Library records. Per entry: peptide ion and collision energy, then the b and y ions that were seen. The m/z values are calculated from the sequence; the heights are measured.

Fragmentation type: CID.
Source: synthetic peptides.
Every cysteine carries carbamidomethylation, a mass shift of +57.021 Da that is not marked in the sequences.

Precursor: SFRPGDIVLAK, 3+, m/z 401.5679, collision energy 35
147.113	4	y(1)
166.121	1	y(3)++
215.655	1	y(4)++
218.150	8	y(2)
235.108	11	b(2)
244.634	1	b(4)++
272.197	7	y(5)++
273.145	3	b(5)++
329.710	1	y(6)++
331.234	68	y(3)
358.221	1	y(7)++
391.209	7	b(3)
406.747	4	y(8)++
430.302	61	y(4)
484.798	100	y(9)++
488.262	1	b(4)
493.277	4	b(9)++
528.795	1	b(10)++
543.386	7	y(5)
545.283	3	b(5)
558.332	18	y(10)++
658.413	2	y(6)
660.310	25	b(6)
715.435	1	y(7)
773.394	20	b(7)
812.488	1	y(8)
872.462	2	b(8)
985.547	1	b(9)

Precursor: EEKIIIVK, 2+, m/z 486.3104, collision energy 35
147.113	16	y(1)
246.181	18	y(2)
259.092	6	b(2)
307.181	1	b(5)++
357.268	19	y(6)++
359.265	23	y(3)
363.723	1	b(6)++
387.187	1	b(3)
413.258	20	b(7)++
421.789	100	y(7)++
472.349	45	y(4)
500.271	4	b(4)
585.433	38	y(5)
613.356	6	b(5)
713.528	36	y(6)
726.440	10	b(6)
825.508	16	b(7)
842.571	1	y(7)

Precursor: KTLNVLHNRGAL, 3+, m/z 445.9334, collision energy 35
132.102	1	y(1)
172.121	1	b(3)++
203.139	1	y(2)
208.634	1	y(4)++
229.142	1	b(4)++
230.150	1	b(2)
260.160	1	y(3)
343.234	1	b(3)
390.727	7	y(7)++
416.262	4	y(4)
440.262	1	y(8)++
457.277	1	b(4)
530.305	43	y(5)
538.820	14	b(9)++
556.345	20	b(5)
567.331	1	b(10)++
604.349	100	y(11)++
667.363	64	y(6)
669.429	12	b(6)
780.448	13	y(7)
806.488	1	b(7)
879.516	3	y(8)
920.531	1	b(8)
993.559	2	y(9)
1076.632	1	b(9)
1106.643	1	y(10)

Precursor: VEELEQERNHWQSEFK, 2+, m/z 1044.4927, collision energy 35
294.181	1	y(2)
358.161	3	b(3)
423.224	3	y(3)
471.245	2	b(4)
507.249	1	b(8)++
510.256	15	y(4)
564.270	1	b(9)++
600.288	6	b(5)
632.799	8	b(10)++
638.314	15	y(5)
725.839	13	b(11)++
728.346	7	b(6)
744.853	7	y(11)++
789.868	55	b(12)++
824.394	60	y(6)
857.389	16	b(7)
865.916	32	y(13)++
897.906	100	b(14)++
930.437	41	y(14)++
961.453	16	y(7)
971.440	87	b(15)++
1013.490	18	b(8)
1075.496	5	y(8)
1127.533	23	b(9)
1231.597	20	y(9)
1264.592	57	b(10)
1360.639	5	y(10)
1450.671	37	b(11)
1488.698	6	y(11)
1578.729	26	b(12)
1617.740	2	y(12)
1665.762	3	b(13)
1794.804	4	b(14)
1859.867	1	y(14)
1941.873	1	b(15)